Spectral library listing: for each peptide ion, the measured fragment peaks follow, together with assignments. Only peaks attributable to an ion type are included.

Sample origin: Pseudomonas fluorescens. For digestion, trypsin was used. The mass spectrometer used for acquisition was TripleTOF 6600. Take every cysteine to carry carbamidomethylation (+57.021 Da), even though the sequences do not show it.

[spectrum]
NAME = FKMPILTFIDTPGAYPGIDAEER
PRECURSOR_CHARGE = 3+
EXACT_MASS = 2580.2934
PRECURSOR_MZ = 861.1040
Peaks
peak 86.097 / 7 (L/I immonium)
peak 120.080 / 4 (F immonium)
peak 155.080 / 2 (PG internal)
peak 304.167 / 1 (y2+)
peak 389.193 / 1 (b3-H2O+)
peak 443.717 / 5 (y8++)
peak 504.242 / 2 (y4+)
peak 525.252 / 2 (y9++)
peak 619.261 / 5 (y5+)
peak 732.352 / 2 (y6+)
peak 789.374 / 9 (y7+)
peak 831.477 / 3 (b7+)
peak 855.418 / 1 (parent-NH3+++)
peak 869.407 / 2 (y8-NH3+)
peak 886.427 / 100 (y8+)
peak 978.547 / 2 (b8+)
peak 1049.488 / 13 (y9+)
peak 1091.617 / 3 (b9+)
peak 1120.538 / 3 (y10+)
peak 1177.555 / 6 (y11+)
peak 1189.610 / 1 (b10-NH3+)
peak 1206.655 / 1 (b10+)
peak 1274.597 / 3 (y12+)
peak 1307.698 / 10 (b11+)
peak 1490.663 / 2 (y14+)
peak 1532.812 / 1 (b14+)
peak 1695.900 / 2 (b15+)
Certainty: 99%

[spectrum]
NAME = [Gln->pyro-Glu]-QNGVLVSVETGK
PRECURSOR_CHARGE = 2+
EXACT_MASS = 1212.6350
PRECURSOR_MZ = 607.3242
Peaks
peak 86.096 / 7 (L/I immonium)
peak 226.082 / 5 (b2+)
peak 283.103 / 12 (b3+)
peak 305.180 / 3 (y3+)
peak 354.177 / 15 (a4+)
peak 365.149 / 3 (b4-NH3+)
peak 382.174 / 44 (b4+)
peak 434.228 / 8 (y4+)
peak 478.232 / 3 (b5-NH3+)
peak 495.258 / 52 (b5+)
peak 533.292 / 7 (y5+)
peak 594.323 / 39 (b6+)
peak 602.305 / 2 (y6-H2O+)
peak 620.323 / 100 (y6+)
peak 701.384 / 2 (y7-H2O+)
peak 719.395 / 83 (y7+)
peak 832.480 / 98 (y8+)
peak 988.563 / 7 (y10+)
Certainty: 99%

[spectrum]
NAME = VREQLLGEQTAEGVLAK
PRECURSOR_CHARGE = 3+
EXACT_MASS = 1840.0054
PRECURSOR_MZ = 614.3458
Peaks
peak 86.097 / 46 (L/I immonium)
peak 101.071 / 10 (Q immonium)
peak 129.102 / 11 (y1-H2O+)
peak 487.332 / 11 (y5+)
peak 513.278 / 16 (b4+)
peak 598.362 / 8 (y6-H2O+)
peak 608.330 / 35 (y12++)
peak 626.360 / 69 (b5+)
peak 687.404 / 54 (y7+)
peak 739.447 / 78 (b6+)
peak 788.449 / 100 (y8+)
peak 796.467 / 37 (b7+)
peak 812.430 / 12 (b15++)
peak 898.504 / 8 (y9-H2O+)
peak 916.509 / 30 (y9+)
peak 925.516 / 54 (b8+)
peak 1045.550 / 6 (y10+)
peak 1053.577 / 21 (b9+)
peak 1084.573 / 6 (y11-H2O+)
peak 1102.569 / 26 (y11+)
peak 1154.619 / 7 (b10+)
Certainty: 99%

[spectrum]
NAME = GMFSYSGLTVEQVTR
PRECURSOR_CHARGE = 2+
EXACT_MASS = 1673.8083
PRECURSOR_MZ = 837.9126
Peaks
peak 120.080 / 4 (F immonium)
peak 136.076 / 1 (Y immonium)
peak 161.074 / 1 (a2+)
peak 189.068 / 4 (b2+)
peak 276.168 / 1 (y2+)
peak 336.137 / 1 (b3+)
peak 375.238 / 1 (y3+)
peak 405.158 / 1 (b4-H2O+)
peak 423.167 / 2 (b4+)
peak 503.291 / 6 (y4+)
peak 568.217 / 7 (b5-H2O+)
peak 586.227 / 2 (b5+)
peak 632.334 / 25 (y5+)
peak 655.260 / 3 (b6-H2O+)
peak 673.271 / 2 (b6+)
peak 731.406 / 17 (y6+)
peak 743.884 / 1 (y13++)
peak 814.439 / 1 (y7-H2O+)
peak 815.414 / 2 (y7-NH3+)
peak 825.363 / 4 (b8-H2O+)
peak 832.452 / 60 (y7+)
peak 843.372 / 6 (b8+)
peak 926.398 / 1 (b9-H2O+)
peak 944.414 / 2 (b9+)
peak 945.526 / 17 (y8+)
peak 984.536 / 2 (y9-H2O+)
peak 1002.558 / 63 (y9+)
peak 1025.475 / 5 (b10-H2O+)
peak 1043.479 / 2 (b10+)
peak 1071.568 / 1 (y10-H2O+)
peak 1072.582 / 2 (y10-NH3+)
peak 1089.588 / 100 (y10+)
peak 1172.548 / 2 (b11+)
peak 1234.659 / 1 (y11-H2O+)
peak 1252.653 / 30 (y11+)
peak 1339.678 / 35 (y12+)
peak 1399.649 / 2 (b13+)
peak 1486.752 / 6 (y13+)
peak 1674.818 / 60 (parent+)
Certainty: 99%